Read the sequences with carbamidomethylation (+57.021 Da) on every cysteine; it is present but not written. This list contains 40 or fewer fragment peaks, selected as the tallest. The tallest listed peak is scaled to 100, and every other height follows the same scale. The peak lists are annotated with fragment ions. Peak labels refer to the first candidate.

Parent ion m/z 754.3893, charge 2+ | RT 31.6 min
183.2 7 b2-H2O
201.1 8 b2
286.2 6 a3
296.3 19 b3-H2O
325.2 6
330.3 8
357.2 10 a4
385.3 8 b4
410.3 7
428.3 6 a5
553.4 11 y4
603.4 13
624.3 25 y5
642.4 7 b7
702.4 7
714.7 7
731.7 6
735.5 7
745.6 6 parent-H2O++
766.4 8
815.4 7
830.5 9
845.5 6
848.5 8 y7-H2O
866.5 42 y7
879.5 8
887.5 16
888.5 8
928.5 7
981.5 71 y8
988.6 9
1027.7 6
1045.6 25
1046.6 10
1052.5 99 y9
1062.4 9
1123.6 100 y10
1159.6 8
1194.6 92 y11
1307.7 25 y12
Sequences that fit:
1. VTIAAADIEAYNTR [0.99]
Modified residues: none; Formula: C65H106N18O23; Monoisotopic mass: 1506.7678 Da; Mass error: -2.5 ppm; Intensity explained: 74%; Observed mass: 1506.764 Da; Peptide ends: one end was not made by the enzyme; Residues whose order the peaks leave open: V1-T2, I8-E9, Y11-R14

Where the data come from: The sample: run type: fraction series; organism: Candidatus Nanohaloarchaeum antarcticus with Halorubrum lacusprofundi (enrichment co-culture); material: cells (whole cell protein extract); extract: SDS-PAGE gel slice, in-gel trypsin digest; fraction: gel slice below 52 kDa. Protease used: trypsin. Acquisition was done on Orbitrap Fusion Lumos. MS2 resolution: low (0.5 m/z tolerance).